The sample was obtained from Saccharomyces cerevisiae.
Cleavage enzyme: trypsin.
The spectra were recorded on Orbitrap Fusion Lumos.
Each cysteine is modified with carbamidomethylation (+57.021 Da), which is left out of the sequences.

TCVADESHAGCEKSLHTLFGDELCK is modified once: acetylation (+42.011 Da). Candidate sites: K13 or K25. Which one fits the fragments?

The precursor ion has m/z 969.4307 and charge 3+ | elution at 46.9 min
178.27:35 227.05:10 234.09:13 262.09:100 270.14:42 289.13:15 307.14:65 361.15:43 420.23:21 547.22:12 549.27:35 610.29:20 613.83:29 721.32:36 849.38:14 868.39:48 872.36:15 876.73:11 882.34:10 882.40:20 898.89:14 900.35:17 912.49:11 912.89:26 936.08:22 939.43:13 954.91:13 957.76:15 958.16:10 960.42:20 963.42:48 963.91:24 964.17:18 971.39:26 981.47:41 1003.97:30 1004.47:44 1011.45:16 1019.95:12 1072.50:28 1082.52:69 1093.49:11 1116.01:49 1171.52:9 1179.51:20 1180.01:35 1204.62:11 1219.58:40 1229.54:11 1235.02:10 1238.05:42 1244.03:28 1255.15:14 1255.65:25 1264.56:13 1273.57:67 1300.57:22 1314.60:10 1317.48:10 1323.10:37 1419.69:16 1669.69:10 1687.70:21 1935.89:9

Modified at K13: TCVADESHAGCEK(ac)SLHTLFGDELCK. Agreement with y2 at 307.14, y7 at 868.39 and y9 at 1082.52 is found for K13 but not for K25.

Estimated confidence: very likely
Annotated peaks: 307.14: y2, 420.23: y3, 549.27: y4, 721.32: y6, 868.39: y7, 981.47: y8, 1082.52: y9, 1219.58: y10, 610.29: y10^2, 1419.69: y12, 1935.89: y16, 1003.97: y17^2, 1072.50: y18^2, 1116.01: y19^2, 1238.05: y21^2, 1273.57: y22^2, 849.38: y22^3, 1323.10: y23^2, 882.40: y23^3, 262.09: b2, 361.15: b3, 547.22: b5, 900.35: b8, 971.39: b9, 1317.48: b12, 1687.70: b15, 912.89: b16^2, 1019.95: b18^2, 1093.49: b19^2, 1179.51: b21^2, 1244.03: b22^2, 1300.57: b23^2, 289.13: y2-H2O, 1171.52: y20-H2O^2, 1229.54: y21-NH3^2, 1264.56: y22-H2O^2, 1314.60: y23-NH3^2, 882.34: b8-H2O, 1669.69: b15-H2O, 1011.45: b18-NH3^2, 1235.02: b22-H2O^2, 234.09: a2, 872.36: a8, 1004.47: y17^2 iso1, 1180.01: b21^2 iso1